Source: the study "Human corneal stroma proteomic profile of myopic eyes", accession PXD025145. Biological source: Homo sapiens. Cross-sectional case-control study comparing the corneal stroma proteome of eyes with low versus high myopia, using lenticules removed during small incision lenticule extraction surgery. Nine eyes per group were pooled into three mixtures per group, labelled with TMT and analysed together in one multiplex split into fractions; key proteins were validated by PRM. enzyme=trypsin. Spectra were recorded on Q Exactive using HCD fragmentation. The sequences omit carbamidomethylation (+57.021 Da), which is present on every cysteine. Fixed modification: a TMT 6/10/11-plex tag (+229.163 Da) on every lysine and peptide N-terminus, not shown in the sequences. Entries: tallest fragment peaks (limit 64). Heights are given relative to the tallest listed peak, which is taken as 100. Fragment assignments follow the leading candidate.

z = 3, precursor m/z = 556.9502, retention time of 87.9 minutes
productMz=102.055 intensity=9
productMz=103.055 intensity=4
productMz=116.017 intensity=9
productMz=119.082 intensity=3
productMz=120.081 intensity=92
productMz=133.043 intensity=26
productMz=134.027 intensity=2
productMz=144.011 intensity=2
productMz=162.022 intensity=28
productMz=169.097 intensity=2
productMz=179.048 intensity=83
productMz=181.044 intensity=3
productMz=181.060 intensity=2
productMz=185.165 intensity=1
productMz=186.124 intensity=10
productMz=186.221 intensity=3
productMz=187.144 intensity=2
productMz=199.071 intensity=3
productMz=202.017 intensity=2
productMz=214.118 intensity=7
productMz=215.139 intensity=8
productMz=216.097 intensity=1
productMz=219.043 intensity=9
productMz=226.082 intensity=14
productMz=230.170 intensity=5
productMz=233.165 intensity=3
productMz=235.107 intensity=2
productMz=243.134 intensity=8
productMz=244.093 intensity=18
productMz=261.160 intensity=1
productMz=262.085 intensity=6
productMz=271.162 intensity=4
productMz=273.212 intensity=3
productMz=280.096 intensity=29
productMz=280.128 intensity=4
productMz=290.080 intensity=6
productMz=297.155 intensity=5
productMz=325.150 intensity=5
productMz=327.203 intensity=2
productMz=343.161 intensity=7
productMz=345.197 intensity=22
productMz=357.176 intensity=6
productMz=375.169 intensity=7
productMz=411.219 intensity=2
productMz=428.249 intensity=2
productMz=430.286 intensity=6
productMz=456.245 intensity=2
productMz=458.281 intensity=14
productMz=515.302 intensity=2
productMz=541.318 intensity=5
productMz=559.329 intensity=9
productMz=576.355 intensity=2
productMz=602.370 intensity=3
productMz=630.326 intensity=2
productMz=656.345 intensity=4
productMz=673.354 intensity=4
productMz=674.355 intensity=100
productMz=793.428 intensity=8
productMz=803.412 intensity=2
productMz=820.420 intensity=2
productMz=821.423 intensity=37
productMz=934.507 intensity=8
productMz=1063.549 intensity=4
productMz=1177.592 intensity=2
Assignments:
| m/z | ion |
|---|---|
| 179.048 | y1 |
| 280.096 | y2 |
| 345.197 | b1 |
| 458.281 | b2 |
| 559.329 | b3 |
| 674.355 | b4 |
| 821.423 | b5 |
| 934.507 | b6 |
| 1063.549 | b7 |
| 1177.592 | b8 |
| 262.085 | y2-H2O |
| 375.169 | y3-H2O |
| 541.318 | b3-H2O |
| 656.345 | b4-H2O |
| 803.412 | b5-H2O |
| 430.286 | a2 |
| 793.428 | a5 |
| 186.124 | NV-CO internal |
| 187.144 | LT-CO internal |
| 214.118 | NV internal |
| 215.139 | LT internal |
| 216.097 | EN-CO internal |
| 226.082 | EN-H2O internal |
| 233.165 | FL-CO internal |
| 243.134 | LE internal |
| 244.093 | EN internal |
| 261.160 | FL internal |
| 325.150 | ENV-H2O internal |
| 327.203 | NVL internal |
| 343.161 | ENV internal |
| 357.176 | LEN internal |
| 428.249 | NVLT internal |
| 456.245 | LENV internal |
| 102.055 | imm(E) |
| 120.081 | imm(F) |
| 133.043 | imm(C(cam)) |
| 230.170 | tag ion |
Putative peptide: DLTDFLENVLTC (confidence 0.99)
PTMs: only the fixed ones
Molecular formula: C70[13C]4H118N15[15N]O25S
Intensity explained: 83%
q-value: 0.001
Species: Homo sapiens
Precursor neutral mass: 1667.829 Da